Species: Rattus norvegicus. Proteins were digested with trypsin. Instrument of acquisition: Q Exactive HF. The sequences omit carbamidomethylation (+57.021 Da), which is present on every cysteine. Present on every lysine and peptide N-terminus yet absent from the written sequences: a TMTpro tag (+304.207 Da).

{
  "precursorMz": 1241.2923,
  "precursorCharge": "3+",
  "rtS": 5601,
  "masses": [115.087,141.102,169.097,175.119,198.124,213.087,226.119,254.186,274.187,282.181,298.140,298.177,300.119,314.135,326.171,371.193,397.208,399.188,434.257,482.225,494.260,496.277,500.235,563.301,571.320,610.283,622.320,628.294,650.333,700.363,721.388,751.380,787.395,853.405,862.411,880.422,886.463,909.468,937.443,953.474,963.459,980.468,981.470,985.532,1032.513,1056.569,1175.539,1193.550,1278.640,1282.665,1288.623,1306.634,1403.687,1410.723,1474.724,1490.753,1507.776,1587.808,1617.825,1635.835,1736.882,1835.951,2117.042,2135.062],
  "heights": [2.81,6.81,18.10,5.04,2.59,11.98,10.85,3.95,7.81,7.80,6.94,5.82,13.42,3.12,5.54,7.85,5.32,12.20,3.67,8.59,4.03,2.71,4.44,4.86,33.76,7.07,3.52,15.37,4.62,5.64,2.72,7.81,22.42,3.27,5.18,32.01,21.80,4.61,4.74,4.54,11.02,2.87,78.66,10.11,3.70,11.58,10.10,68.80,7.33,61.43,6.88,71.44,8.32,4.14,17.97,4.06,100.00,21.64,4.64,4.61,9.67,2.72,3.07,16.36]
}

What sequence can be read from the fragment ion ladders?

With m/z 1241.2923 and charge 3+, the precursor has a neutral mass of 3720.855 Da.

y series, read from the C-terminus, beginning at water plus a proton (19.018):
y1 175.119: +156.101 = R
y2 274.187: +99.068 = V
y ion 571.320: +297.133 = a gap of unknown composition
y ion 700.363: +129.043 = E
y ion 787.395: +87.032 = S
y ion 886.463: +99.068 = V
y ion 985.532: +99.069 = V
y ion 1056.569: +71.037 = A
y ion 1282.665: +226.096 = a mass that would fit E + P
y ion 1410.723: +128.058 = Q
y ion 1507.776: +97.053 = P
y ion 1635.835: +128.059 = Q
y ion 1736.882: +101.047 = T
y ion 1835.951: +99.069 = V
y ion 2135.062: +299.111 = a gap of unknown composition
Step from the last y ion to MH+: 1586.80 = a gap of unknown composition

The b series is read from the N-terminus and starts from a proton (1.007):
b1 434.257: +433.250 = E with the terminal +304.21
b2 563.301: +129.044 = E
b3 650.333: +87.032 = S
b4 751.380: +101.047 = T
b5 880.422: +129.042 = E
b6 981.470: +101.048 = T
b8 1193.550: +212.080 = a mass that would fit D + P
b9 1306.634: +113.084 = L/I
b10 1403.687: +97.053 = P
b11 1474.724: +71.037 = A
b12 1587.808: +113.084 = L/I

Combined: EESTET<gap 212.080>LPAL<gap 299.111>VTQPQ<gap 226.096>AVVSE<gap 297.133>VR. These steps give only the mass of each gap. Each L may be isoleucine.

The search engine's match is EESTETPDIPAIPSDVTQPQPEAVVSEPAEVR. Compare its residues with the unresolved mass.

The gap of 212.080 is PD, calculated 212.080.
The gap of 299.111 is PSD, calculated 299.112.
The gap of 226.096 is PE, calculated 226.095.
The gap of 297.133 is PAE, calculated 297.132.
Calculated mass 3720.854 Da; observed 3720.855 Da.

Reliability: 99%
Explained peaks: 141.102 int(PA-CO) | 169.097 int(PA) | 175.119 y1 | 198.124 int(QP-CO) | 213.087 int(PD) | 226.119 int(QP) | 274.187 y2 | 282.181 int(IPA) | 298.140 int(PEA) | 298.177 int(IPS) | 300.119 int(PSD) | 314.135 int(TPD) | 326.171 int(PDI) | 397.208 int(DIPA) | 399.188 int(PSDV) | 434.257 b1 | 494.260 int(PDIPA) | 496.277 int(PEAVV) | 500.235 int(PSDVT) | 563.301 b2 | 571.320 y5 | 622.320 int(PQPEAV) | 628.294 int(PSDVTQ) | 650.333 b3 | 700.363 y6 | 751.380 b4 | 787.395 y7 | 862.411 b5-H2O | 880.422 b5 | 886.463 y8 | 909.468 y17-H2O++ | 953.474 a6 | 963.459 b6-H2O | 981.470 b6 | 985.532 y9 | 1056.569 y10 | 1175.539 b8-H2O | 1193.550 b8 | 1278.640 a9 | 1282.665 y12 | 1288.623 b9-H2O | 1306.634 b9 | 1403.687 b10 | 1410.723 y13 | 1474.724 b11 | 1490.753 y14-NH3 | 1507.776 y14 | 1587.808 b12 | 1617.825 y15-H2O | 1635.835 y15 | 1736.882 y16 | 1835.951 y17 | 2117.042 y20-H2O | 2135.062 y20